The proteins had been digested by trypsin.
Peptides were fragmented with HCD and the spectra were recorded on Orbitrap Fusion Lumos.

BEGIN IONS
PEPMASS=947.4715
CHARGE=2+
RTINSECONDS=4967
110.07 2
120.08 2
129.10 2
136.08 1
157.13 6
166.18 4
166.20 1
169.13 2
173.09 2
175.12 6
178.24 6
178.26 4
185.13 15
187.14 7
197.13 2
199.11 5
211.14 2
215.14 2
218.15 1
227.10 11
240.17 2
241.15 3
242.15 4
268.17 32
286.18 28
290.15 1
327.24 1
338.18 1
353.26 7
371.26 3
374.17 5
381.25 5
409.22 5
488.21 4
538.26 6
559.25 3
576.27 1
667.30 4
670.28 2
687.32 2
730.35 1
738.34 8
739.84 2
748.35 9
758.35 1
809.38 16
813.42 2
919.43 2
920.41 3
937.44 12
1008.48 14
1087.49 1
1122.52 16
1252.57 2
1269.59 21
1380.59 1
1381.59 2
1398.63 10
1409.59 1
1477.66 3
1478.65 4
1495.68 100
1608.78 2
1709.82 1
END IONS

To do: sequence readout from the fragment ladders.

The precursor sits at m/z 947.4715 with charge 2+, so the neutral mass is 1892.928 Da.

y series, C-terminal residue first, counted from water plus a proton (19.018):
y1 175.12: +156.10 = R
y2 338.18: +163.06 = Y
y3 409.22: +71.04 = A
y4 538.26: +129.04 = E
y5 667.30: +129.04 = E
y6 738.34: +71.04 = A
y7 809.38: +71.04 = A
y8 937.44: +128.06 = Q
y9 1008.48: +71.04 = A
y10 1122.52: +114.04 = N
y11 1269.59: +147.07 = F
y12 1398.63: +129.04 = E
y13 1495.68: +97.05 = P
y14 1608.78: +113.10 = L/I
y15 1709.82: +101.04 = T
Last y ion to whole peptide (MH+): 184.12 = a gap consistent with A + L/I

Reading from the N-terminal end, the b series starts at a proton (1.007):
b2 185.13: +184.12 = a gap consistent with A + L/I
b3 286.18: +101.05 = T

That gives <184.12>TLPEFNAQAAEEAYR; these steps do not settle the rest. L = Leu or Ile.

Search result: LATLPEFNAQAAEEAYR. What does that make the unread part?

Gap 184.12 -> LA (184.121)
Whole peptide: calculated 1892.927 Da, measured 1892.928.

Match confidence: 99%
Matched peaks: 120.08 -> F immonium, 136.08 -> Y immonium, 157.13 -> a2, 173.09 -> internal-AT, 175.12 -> y1, 185.13 -> b2, 187.14 -> internal-TL-CO, 197.13 -> internal-TL-H2O, 199.11 -> internal-PE-CO, 211.14 -> internal-LP, 215.14 -> internal-TL, 227.10 -> internal-PE, 268.17 -> b3-H2O, 286.18 -> b3, 338.18 -> y2, 374.17 -> internal-PEF, 381.25 -> b4-H2O, 409.22 -> y3, 488.21 -> internal-PEFN, 538.26 -> y4, 559.25 -> internal-PEFNA, 667.30 -> y5, 687.32 -> internal-PEFNAQ, 738.34 -> y6, 739.84 -> y13-NH3(2+), 748.35 -> y13(2+), 809.38 -> y7, 919.43 -> y8-H2O, 920.41 -> y8-NH3, 937.44 -> y8, 1008.48 -> y9, 1122.52 -> y10, 1252.57 -> y11-NH3, 1269.59 -> y11, 1381.59 -> y12-NH3, 1398.63 -> y12, 1477.66 -> y13-H2O, 1478.65 -> y13-NH3, 1495.68 -> y13, 1608.78 -> y14, 1709.82 -> y15